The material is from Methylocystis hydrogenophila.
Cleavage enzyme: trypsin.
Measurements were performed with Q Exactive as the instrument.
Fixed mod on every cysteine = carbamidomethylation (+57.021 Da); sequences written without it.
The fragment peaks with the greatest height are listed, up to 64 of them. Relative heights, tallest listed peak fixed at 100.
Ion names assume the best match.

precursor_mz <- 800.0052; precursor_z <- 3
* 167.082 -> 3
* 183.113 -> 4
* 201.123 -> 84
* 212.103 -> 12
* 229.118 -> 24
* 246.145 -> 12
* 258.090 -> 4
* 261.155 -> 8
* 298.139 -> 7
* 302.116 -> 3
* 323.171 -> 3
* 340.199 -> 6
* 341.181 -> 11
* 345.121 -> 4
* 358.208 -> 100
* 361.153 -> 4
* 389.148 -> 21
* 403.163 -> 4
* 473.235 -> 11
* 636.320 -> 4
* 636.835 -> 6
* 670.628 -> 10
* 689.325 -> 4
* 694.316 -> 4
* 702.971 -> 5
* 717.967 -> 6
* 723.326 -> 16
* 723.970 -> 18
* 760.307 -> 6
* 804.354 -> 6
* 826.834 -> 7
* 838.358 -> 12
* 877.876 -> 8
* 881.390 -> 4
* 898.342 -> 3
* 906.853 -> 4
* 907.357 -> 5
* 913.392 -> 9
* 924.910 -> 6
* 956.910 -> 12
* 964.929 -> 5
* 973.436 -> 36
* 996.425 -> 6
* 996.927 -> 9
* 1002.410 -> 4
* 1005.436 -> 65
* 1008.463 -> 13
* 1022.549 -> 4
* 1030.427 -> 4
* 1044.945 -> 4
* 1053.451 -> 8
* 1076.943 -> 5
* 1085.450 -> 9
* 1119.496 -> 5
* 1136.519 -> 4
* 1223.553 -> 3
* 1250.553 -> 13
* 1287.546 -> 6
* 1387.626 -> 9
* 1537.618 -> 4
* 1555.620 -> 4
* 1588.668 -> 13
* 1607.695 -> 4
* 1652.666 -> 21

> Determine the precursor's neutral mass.
2396.994 Da, from (m/z − 1.00728) × 3.

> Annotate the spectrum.
261.155 -> y2 +NK, 358.208 -> y3 +P, 473.235 -> y4 +D, 723.326 -> y6 +SY, 838.358 -> y7 +D, 1008.463 -> y9 +GL, 1136.519 -> y10 +Q, 1250.553 -> y11 +N, 1387.626 -> y12 +H, 694.316 -> y12^2+, 1607.695 -> y14 +GY, 804.354 -> y14^2+, 877.876 -> y15^2+ +M[Oxidation], 913.392 -> y16^2+ +A, 956.910 -> y17^2+ +S, 1005.436 -> y18^2+ +P, 670.628 -> y18^3+, 1085.450 -> y19^2+ +C, 723.970 -> y19^3+, 229.118 -> b2 +DI, 389.148 -> b3 +C, 340.199 -> y3-18, 341.181 -> y3-17, 1119.496 -> y10-17, 881.390 -> y16-64^2+, 924.910 -> y17-64^2+, 973.436 -> y18-64^2+, 996.425 -> y18-18^2+, 996.927 -> y18-17^2+, 1053.451 -> y19-64^2+, 1076.943 -> y19-17^2+, 201.123 -> a2, 361.153 -> a3, 212.103 -> internal-PN, 258.090 -> internal-CP, 345.121 -> internal-CPS, 403.163 -> internal-PSAM[Oxidation]

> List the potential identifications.
DICPSAM[Oxidation]GYHNQGLDSYDPNK - 99%